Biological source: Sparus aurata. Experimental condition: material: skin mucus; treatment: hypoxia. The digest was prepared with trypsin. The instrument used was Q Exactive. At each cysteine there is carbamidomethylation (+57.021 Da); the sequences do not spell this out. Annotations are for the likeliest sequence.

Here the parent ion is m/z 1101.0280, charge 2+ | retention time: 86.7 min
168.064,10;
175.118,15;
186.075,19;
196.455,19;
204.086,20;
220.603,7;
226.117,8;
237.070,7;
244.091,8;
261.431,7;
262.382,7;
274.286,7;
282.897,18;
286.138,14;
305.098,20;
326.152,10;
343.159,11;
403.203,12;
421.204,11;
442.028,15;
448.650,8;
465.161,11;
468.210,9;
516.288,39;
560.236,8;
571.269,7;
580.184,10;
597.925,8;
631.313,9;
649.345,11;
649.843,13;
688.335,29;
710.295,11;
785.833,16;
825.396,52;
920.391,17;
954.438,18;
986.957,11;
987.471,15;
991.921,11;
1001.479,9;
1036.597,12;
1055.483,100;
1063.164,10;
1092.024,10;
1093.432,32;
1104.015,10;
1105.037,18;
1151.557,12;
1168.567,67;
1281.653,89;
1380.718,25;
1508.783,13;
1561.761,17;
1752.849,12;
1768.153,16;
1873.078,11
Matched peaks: y1+ at 175.12, y4+ at 403.20, y5+ at 516.29, y6+ at 631.31, y7+ at 688.34, y8+ at 825.40, y9+ at 954.44, y10+ at 1055.48, y11+ at 1168.57, y12+ at 1281.65, y13+ at 1380.72, y14+ at 1508.78, y16+ at 1752.85, y18++ at 986.96, b3+ at 286.14, b8+ at 920.39, b5-H2O+ at 560.24, parent-H2O++ at 1092.02, int DQ at 244.09, int DQV at 343.16, int DGYE at 465.16
First choice: IDGYEDQVLITEHGDLGNGR - 0.99
Modifications: none
Molecular formula: C93H145N27O35
Calculated monoisotopic mass: 2200.0396 Da
Matched intensity: 56%
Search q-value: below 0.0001
Residues whose order the peaks leave open: I1-D2, E5-D6, G17-G19